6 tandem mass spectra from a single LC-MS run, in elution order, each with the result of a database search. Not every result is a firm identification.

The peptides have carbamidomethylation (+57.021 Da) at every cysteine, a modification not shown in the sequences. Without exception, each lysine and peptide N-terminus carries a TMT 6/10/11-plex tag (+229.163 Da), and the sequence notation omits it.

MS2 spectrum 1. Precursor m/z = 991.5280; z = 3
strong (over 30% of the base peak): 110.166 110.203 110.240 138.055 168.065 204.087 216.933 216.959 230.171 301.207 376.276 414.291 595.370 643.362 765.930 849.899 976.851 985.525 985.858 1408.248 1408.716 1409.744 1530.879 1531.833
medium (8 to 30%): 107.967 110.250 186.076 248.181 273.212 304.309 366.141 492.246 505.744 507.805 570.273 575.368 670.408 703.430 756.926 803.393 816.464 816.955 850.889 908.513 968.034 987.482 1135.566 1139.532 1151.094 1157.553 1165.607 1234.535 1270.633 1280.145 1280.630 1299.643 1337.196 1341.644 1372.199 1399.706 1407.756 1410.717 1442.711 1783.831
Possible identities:
1. AINDCPT[-18.0106]SSLATPEDKEQAQK [0.70]
2. AINDCPTSS[-18.0106]LATPEDKEQAQK [0.05]
3. AINDCPTS[-18.0106]SLATPEDKEQAQK [0.05]
These differ only in where the modification sits.
Assigned peaks (first sequence):
- 230.171: intact tag
- 273.212: a1
- 301.207: b1
- 376.276: y1
- 414.291: b2
- 575.368: y3
- 595.370: y6(2+)
- 643.362: b4
- 703.430: y4
- 756.926: y9-H2O(2+)
- 765.930: y9(2+)
- 803.393: b5
- 816.464: y10(2+)
- 908.513: y12(2+)
- 985.525: parent-H2O(3+)
- 985.858: parent-NH3(3+)
- 1135.566: b17(2+)
- 1139.532: b9-H2O
- 1157.553: b9
- 1165.607: y17(2+)
- 1270.633: b10
- 1280.145: y19(2+)
- 1442.711: b12
- 1783.831: b15

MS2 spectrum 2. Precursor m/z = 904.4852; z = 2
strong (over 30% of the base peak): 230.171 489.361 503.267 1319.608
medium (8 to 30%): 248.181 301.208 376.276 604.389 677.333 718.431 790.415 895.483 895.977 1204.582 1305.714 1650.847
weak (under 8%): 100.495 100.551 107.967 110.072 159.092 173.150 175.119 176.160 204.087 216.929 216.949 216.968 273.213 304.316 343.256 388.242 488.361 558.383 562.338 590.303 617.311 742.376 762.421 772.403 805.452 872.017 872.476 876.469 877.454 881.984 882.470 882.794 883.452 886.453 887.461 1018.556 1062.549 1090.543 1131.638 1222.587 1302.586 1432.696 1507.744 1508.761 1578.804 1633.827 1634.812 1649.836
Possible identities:
1. ASDSSINWNN[+0.9840]LK [0.99]
Assigned peaks:
- 159.092: imm. W
- 230.171: intact tag
- 273.213: a1
- 301.208: b1
- 376.276: y1
- 388.242: b2
- 489.361: y2
- 503.267: b3
- 590.303: b4
- 604.389: y3
- 677.333: b5
- 718.431: y4
- 762.421: a6
- 772.403: b6-H2O
- 790.415: b6
- 886.453: b7-H2O
- 895.483: parent-H2O(2+)
- 895.977: parent-NH3(2+)
- 1018.556: y6
- 1062.549: a8
- 1090.543: b8
- 1131.638: y7
- 1204.582: b9
- 1302.586: b10-NH3
- 1305.714: y9
- 1319.608: b10
- 1432.696: b11

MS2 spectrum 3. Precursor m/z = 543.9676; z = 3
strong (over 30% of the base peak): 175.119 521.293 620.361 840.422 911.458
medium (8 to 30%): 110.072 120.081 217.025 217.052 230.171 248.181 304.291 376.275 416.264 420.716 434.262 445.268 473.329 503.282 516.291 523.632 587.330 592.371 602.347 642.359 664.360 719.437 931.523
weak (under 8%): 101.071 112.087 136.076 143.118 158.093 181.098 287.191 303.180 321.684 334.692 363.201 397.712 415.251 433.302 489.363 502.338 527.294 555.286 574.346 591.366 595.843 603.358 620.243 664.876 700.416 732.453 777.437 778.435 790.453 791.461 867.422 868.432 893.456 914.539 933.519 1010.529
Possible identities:
1. GFSVVADT[-18.0106]PELQR [0.80]
2. GFSVVAD[-18.0106]TPELQR [0.10]
These differ only in where the modification sits.
Assigned peaks (first sequence):
- 101.071: imm. Q
- 112.087: imm. R-NH3
- 120.081: imm. F
- 158.093: y1-NH3
- 175.119: y1
- 181.098: T[-18.0106]P internal
- 230.171: intact tag
- 287.191: b1
- 303.180: y2
- 321.684: y5(2+)
- 363.201: y6(2+)
- 416.264: y3
- 420.716: y7(2+)
- 434.262: b2
- 503.282: b3-H2O
- 521.293: b3
- 527.294: y4-H2O
- 592.371: a4
- 602.347: b4-H2O
- 620.361: b4
- 642.359: y5
- 719.437: b5
- 840.422: y7
- 893.456: y8-H2O
- 911.458: y8
- 1010.529: y9

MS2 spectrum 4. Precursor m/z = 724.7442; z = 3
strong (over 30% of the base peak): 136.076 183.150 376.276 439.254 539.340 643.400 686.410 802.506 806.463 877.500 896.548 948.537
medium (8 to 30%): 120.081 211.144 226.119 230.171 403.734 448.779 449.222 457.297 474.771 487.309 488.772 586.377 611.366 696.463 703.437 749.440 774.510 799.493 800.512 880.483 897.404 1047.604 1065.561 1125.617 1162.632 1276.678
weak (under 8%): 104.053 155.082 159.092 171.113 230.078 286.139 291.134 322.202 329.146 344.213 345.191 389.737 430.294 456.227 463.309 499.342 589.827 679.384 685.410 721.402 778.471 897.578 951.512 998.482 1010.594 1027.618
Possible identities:
1. SLGVGYAAVDNPIFYK [0.99]
Assigned peaks:
- 120.081: imm. F
- 136.076: imm. Y
- 171.113: LG internal
- 183.150: PI-CO internal
- 211.144: PI internal
- 230.078: DN internal
- 230.171: intact tag
- 286.139: AVD internal
- 329.146: VDN internal
- 376.276: y1
- 448.779: y5(2+)
- 487.309: b3
- 539.340: y2
- 586.377: b4
- 643.400: b5
- 686.410: y3
- 778.471: a6
- 799.493: y4
- 806.463: b6
- 877.500: b7
- 896.548: y5
- 948.537: b8
- 1010.594: y6
- 1047.604: b9
- 1125.617: y7
- 1162.632: b10
- 1276.678: b11

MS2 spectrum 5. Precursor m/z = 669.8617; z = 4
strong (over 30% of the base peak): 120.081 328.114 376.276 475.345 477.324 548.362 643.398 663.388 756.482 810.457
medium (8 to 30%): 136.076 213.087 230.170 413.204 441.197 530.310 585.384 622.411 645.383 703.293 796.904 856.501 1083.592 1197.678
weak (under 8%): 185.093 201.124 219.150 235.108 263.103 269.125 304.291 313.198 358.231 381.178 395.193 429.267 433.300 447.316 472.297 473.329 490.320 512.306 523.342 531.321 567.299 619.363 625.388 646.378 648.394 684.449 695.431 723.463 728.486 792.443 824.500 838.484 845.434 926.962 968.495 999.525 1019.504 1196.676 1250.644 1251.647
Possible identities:
1. EILVGDVGQTVDDPYTTFVK + a sodium ion in place of a proton (+21.982 Da) (site open) [0.90]
Assigned peaks:
- 120.081: imm. F
- 136.076: imm. Y
- 230.170: intact tag
- 376.276: y1
- 472.297: b2
- 475.345: y2
- 585.384: b3
- 622.411: y3
- 684.449: b4
- 723.463: y4
- 824.500: y5
- 838.484: b6-H2O
- 856.501: b6
- 968.495: y15(2+)

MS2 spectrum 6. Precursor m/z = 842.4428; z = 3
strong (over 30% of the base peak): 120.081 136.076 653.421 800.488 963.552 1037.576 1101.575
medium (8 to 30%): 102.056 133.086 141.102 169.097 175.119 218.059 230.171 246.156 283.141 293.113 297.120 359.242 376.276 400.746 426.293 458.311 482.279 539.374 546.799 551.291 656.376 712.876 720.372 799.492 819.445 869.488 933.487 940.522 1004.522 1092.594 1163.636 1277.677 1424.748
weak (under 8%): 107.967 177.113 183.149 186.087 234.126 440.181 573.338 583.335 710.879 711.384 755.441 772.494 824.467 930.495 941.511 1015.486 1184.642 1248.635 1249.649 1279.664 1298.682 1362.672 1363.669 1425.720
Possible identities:
1. PVLNFYEANFPANVM[+15.9949]DVIAR [0.99]
Assigned peaks:
- 102.056: imm. E
- 120.081: imm. F
- 136.076: imm. Y
- 141.102: PA-CO internal
- 169.097: PA internal
- 175.119: y1
- 186.087: AN internal
- 230.171: intact tag
- 246.156: y2
- 283.141: PAN internal
- 293.113: YE internal
- 359.242: y3
- 426.293: b2
- 440.181: FYE internal
- 458.311: y4
- 539.374: b3
- 551.291: y10(2+)
- 573.338: y5
- 653.421: b4
- 656.376: y6-CH4SO
- 720.372: y6
- 755.441: y7-CH4SO
- 772.494: a5
- 800.488: b5
- 819.445: y7
- 869.488: y8-CH4SO
- 933.487: y8
- 940.522: y9-CH4SO
- 963.552: b6
- 1004.522: y9
- 1037.576: y10-CH4SO
- 1092.594: b7
- 1101.575: y10
- 1163.636: b8
- 1184.642: y11-CH4SO
- 1248.635: y11
- 1277.677: b9
- 1298.682: y12-CH4SO
- 1362.672: y12
- 1363.669: y12 13C
- 1424.748: b10

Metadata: Taxon: Rattus norvegicus. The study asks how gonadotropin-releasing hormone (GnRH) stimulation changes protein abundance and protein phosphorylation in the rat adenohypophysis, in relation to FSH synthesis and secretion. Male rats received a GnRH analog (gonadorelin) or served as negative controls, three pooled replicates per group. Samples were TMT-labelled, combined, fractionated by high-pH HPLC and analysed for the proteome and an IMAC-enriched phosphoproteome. Sample conditions: material: adenohypophysis; multiplexed conditions: negative control and GnRH (gonadorelin) treated. Proteins were digested with trypsin. MS/MS on Q Exactive HF, fragmentation by HCD.